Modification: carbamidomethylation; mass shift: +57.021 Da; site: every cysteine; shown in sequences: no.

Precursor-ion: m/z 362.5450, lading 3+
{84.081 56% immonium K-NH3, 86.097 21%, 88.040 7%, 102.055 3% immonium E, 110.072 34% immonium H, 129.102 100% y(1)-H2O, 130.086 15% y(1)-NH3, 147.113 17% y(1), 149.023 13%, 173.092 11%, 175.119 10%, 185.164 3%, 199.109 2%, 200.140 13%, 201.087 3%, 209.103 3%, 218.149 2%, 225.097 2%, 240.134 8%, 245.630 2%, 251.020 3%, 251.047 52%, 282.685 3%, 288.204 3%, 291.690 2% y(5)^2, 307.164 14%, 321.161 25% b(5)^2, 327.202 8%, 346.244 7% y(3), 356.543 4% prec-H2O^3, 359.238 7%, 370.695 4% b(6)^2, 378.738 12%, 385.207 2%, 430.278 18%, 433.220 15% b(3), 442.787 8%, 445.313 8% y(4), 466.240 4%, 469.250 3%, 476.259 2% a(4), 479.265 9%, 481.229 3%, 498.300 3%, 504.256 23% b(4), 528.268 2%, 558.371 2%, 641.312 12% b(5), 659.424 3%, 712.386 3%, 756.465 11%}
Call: RFEAHVAKK
Assignment confidence: secure
Formula: C49H80N16O12 | Calculated mass: 1084.6142 Da | Precursor error: -0.9 ppm | Share of listed intensity explained: 55% | Bond coverage: 5 of 8 | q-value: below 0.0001 | Observed mass: 1084.613 Da | Order taken from the database: R1-E3, A7-K8

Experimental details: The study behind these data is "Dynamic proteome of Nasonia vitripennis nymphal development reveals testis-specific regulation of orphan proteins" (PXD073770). Species: Nasonia vitripennis. The protease used was trypsin. Spectra from Q Exactive HF.